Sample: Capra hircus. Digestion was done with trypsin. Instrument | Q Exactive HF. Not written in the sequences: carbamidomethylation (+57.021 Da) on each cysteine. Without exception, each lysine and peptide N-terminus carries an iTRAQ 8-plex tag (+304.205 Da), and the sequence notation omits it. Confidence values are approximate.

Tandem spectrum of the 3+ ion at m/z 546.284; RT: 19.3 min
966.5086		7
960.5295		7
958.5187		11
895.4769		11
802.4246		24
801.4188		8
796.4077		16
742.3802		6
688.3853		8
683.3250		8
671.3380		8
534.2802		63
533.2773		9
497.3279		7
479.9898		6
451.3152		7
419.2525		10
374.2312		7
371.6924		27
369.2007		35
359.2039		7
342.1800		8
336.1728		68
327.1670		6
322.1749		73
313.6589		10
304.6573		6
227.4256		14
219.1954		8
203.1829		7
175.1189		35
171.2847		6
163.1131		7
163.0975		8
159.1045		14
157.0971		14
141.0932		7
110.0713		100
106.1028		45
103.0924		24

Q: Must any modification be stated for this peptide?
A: Modifications to report: none.

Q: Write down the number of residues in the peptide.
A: Residue count: 12.

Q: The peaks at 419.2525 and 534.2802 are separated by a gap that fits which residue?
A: The interval measures 115.0277 and matches aspartate (D), residue mass 115.0269.

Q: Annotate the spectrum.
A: imm. H (110.0713) | b3^2 (336.1728) | b2 (534.2802) | y1 (175.1189) | y3 (369.2007) | b4^2 (371.6924) | y7 (796.4077) | y8 (895.4769) | b1 (419.2525) | b7-NH3^2 (533.2773) | y6 (683.3250) | b3 (671.3380) | y9 (966.5086) | b3-H2O^2 (327.1670) | b4 (742.3802)

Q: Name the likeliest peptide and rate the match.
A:
- NDHAVLQADGHR (secure)

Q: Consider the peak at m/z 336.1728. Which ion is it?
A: It is b3^2 at m/z 336.1728: the first 3 residues (NDH), charge 2+.

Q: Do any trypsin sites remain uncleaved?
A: No missed sites.

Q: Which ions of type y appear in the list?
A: y1, y3, y6, y7, y8 and y9.